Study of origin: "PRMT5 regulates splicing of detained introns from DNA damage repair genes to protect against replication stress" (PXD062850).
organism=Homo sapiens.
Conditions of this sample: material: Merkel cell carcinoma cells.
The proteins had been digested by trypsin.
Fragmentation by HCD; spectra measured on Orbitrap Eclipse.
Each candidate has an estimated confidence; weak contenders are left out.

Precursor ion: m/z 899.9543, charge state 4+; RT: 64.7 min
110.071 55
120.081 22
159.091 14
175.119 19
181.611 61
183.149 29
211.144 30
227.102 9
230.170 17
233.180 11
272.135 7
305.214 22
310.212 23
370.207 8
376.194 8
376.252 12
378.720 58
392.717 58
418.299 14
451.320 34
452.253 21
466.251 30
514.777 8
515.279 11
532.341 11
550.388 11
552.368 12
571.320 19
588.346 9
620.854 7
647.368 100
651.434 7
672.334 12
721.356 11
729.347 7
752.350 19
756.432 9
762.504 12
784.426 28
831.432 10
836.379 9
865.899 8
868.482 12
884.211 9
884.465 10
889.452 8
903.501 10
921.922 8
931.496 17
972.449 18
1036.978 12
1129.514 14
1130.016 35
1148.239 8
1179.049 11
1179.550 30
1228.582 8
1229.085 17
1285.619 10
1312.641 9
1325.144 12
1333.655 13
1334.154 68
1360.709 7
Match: unknown